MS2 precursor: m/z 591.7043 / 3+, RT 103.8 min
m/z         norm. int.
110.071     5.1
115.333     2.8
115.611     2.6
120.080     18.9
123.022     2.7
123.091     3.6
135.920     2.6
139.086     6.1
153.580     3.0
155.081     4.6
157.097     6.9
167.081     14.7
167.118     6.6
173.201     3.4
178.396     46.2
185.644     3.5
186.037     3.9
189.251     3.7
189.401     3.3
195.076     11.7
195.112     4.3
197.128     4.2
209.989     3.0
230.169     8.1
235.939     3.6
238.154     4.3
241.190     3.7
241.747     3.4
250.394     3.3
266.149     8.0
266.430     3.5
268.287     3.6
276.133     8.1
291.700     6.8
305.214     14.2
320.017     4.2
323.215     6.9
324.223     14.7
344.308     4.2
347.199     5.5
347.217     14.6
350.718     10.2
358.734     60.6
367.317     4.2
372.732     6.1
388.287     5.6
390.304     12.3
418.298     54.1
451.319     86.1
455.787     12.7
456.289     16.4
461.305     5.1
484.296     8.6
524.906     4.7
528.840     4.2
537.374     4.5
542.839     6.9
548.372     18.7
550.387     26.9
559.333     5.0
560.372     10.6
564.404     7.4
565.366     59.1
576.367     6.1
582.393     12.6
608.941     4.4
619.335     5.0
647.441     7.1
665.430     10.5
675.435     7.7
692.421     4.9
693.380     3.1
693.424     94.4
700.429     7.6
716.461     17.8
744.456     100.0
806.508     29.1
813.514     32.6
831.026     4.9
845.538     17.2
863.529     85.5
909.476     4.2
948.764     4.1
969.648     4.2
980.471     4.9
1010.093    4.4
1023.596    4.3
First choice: (+304.21)-LFQLGPPS(-18.01)PVK(+304.21) (prob. 90%)
Share of listed intensity explained: 59%
Backbone bonds with an ion: 10 of 10
Order not fixed by the main ion series: none
Identified fragments: 120.080 imm(F) | 139.086 int. PS(-18.01)-CO | 155.081 int. GP | 167.081 int. PS(-18.01) | 167.118 int. PP-CO | 195.112 int. PP | 197.128 int. PV | 266.149 int. S(-18.01)PV | 276.133 int. FQ | 305.214 whole tag | 324.223 y3++ | 358.734 y4++ | 390.304 a1 | 418.298 b1 | 451.319 y1 | 455.787 y6++ | 484.296 y7++ | 537.374 a2 | 550.387 y2 | 565.366 b2 | 647.441 y3 | 665.430 a3 | 693.424 b3 | 716.461 y4 | 806.508 b4 | 813.514 y5 | 863.529 b5

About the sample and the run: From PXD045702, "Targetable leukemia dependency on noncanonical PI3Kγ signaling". The analysed material came from Homo sapiens. The sample: extract: phosphopeptide enrichment (Fe-NTA). Enzyme used for proteolysis: trypsin. The instrument in this experiment was Orbitrap Fusion Lumos; ions were fragmented by HCD.